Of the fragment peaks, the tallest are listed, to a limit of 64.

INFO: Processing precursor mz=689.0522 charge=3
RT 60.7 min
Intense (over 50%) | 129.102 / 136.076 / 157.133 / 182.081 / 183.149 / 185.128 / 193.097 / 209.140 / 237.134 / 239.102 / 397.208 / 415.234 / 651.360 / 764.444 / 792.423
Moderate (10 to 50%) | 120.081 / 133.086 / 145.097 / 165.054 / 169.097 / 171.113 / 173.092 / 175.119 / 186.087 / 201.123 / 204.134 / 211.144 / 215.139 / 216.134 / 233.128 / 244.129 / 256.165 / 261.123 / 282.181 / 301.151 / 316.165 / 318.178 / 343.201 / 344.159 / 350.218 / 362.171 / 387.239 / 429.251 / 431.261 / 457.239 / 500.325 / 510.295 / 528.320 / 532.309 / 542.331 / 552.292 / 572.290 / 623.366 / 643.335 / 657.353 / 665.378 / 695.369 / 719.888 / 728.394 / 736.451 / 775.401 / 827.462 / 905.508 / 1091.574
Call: HVPAFVLPIADIPYTINGK (prob. 0.99)
Elemental formula: C99H153N23O25
Precursor error: -2.9 ppm
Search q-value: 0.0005
Residues whose order the peaks leave open: H1-V2, P3-F5, P8-I9, A10-D11, G18-K19
Fragment ions: 204.134 = y2; 318.178 = y3; 431.261 = y4; 216.134 = y4++; 532.309 = y5; 695.369 = y6; 792.423 = y7; 905.508 = y8; 1091.574 = y10; 237.134 = b2; 552.292 = b5; 651.360 = b6; 764.444 = b7; 129.102 = y1-H2O; 301.151 = y3-NH3; 775.401 = y7-NH3; 209.140 = a2; 623.366 = a6; 736.451 = a7; 282.181 = int. PIA; 316.165 = int. PAF; 344.159 = int. PYT-H2O; 362.171 = int. PYT; 397.208 = int. PIAD; 415.234 = int. VPAF; 510.295 = int. PIADI; 528.320 = int. PAFVL; 120.081 = imm. F; 136.076 = imm. Y
Probable second peptide in the scan: AIASKADAVKDINASLAALGY [z=3] - 182.081 = y1; 185.128 = b2; 239.102 = y2; 256.165 = b3; 542.331 = b6; 657.353 = b7; 728.394 = b8; 827.462 = b9

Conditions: Cleaved with trypsin. Acquired on Q Exactive with HCD.